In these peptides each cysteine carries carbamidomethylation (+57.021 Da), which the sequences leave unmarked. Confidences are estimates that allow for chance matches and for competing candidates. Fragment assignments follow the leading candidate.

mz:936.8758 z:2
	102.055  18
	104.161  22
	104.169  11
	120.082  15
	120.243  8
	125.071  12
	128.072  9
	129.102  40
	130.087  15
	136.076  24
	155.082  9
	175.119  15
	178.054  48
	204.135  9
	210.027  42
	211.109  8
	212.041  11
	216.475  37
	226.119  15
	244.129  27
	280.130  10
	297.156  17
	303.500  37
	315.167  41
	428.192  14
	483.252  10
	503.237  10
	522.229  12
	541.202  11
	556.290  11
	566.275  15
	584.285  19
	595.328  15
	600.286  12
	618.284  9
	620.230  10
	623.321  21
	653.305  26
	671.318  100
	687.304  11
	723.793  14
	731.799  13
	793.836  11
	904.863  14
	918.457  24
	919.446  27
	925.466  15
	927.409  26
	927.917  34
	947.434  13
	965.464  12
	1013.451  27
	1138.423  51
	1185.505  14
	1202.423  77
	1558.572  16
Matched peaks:
- 280.130: y(3)
- 541.202: y(6)
- 1202.423: y(13)
- 1558.572: y(17)
- 244.129: b(2)
- 315.167: b(3)
- 483.252: b(5)
- 671.318: b(7)
- 1013.451: b(11)
- 1185.505: b(13)
- 723.793: b(16)^2
- 1138.423: y(13)-CH4SO
- 226.119: b(2)-H2O
- 297.156: b(3)-H2O
- 653.305: b(7)-H2O
- 120.082: immonium F
Putative IDs: {"DKAPAGMPGGMGDM(+15.99)GGM(+15.99)GGF": 0.90}
Formula: C75H117N21O27S4; Calculated monoisotopic mass: 1871.7311 Da; Share of listed intensity explained: 39%; Bond coverage: 9 of 19; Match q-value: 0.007; Observed mass: 1871.737 Da; Residues the ladder does not order: D1-K2, P4-A5, G6-M7, P8-M11, G12-D13, G18-F20

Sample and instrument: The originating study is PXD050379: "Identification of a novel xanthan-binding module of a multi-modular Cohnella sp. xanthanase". In terms of species, the sample is from Cohnella sp. Sample conditions: strain: 56 VKM B-36720; genome: JAZDQE000000000; material: culture supernatant (secretome); extract: in-gel tryptic digest. Digestion of the proteins employed trypsin. Acquired on Q Exactive HF with HCD.